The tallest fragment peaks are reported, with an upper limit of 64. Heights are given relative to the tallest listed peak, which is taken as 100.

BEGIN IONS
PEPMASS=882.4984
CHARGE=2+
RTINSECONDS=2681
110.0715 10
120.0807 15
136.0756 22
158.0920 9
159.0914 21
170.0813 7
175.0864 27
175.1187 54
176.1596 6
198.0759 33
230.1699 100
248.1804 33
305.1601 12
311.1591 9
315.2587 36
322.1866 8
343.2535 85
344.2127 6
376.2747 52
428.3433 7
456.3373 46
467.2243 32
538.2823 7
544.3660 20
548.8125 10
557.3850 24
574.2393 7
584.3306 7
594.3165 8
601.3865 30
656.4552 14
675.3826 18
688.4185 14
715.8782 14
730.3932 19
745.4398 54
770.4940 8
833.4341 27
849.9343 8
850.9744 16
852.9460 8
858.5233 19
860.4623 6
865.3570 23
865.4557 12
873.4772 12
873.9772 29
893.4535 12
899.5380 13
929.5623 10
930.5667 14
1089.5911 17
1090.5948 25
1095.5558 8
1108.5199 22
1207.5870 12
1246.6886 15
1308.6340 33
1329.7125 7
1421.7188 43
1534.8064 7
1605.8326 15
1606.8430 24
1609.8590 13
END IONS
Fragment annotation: 175.12 = y1 | 322.19 = y2 | 1108.52 = y9 | 1207.59 = y10 | 1308.63 = y11 | 1421.72 = y12 | 343.25 = b1 | 456.34 = b2 | 557.39 = b3 | 656.46 = b4 | 770.49 = b5 | 899.54 = b6 | 1329.71 = b10 | 158.09 = y1-NH3 | 305.16 = y2-NH3 | 315.26 = a1 | 428.34 = a2 | 873.48 = parent-H2O²⁺ | 873.98 = parent-NH3²⁺ | 120.08 = imm(F) | 230.17 = cleaved tag
Peptide call: (+229.16)-IITVNEQC(+57.02)AAIFR
Probability correct: 90%
Lower-ranked matches: none
Theoretical neutral mass: 1762.9603 Da; Precursor error: +12.4 ppm; Explained intensity: 44%; Backbone bonds with an ion: 9 of 12; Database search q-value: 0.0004; Observed mass: 1762.982 Da

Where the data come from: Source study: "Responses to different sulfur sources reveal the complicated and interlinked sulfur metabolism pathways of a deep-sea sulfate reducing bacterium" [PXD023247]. The sample comes from Oceanidesulfovibrio marinus. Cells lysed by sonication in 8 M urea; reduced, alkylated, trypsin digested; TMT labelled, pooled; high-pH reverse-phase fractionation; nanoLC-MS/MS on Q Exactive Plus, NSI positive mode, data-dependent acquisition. Conditions of this sample: run type: fraction series; strain: CS1; material: cells. The proteins underwent trypsin digestion. Peptides were fragmented with HCD and the spectra were recorded on Q Exactive Plus.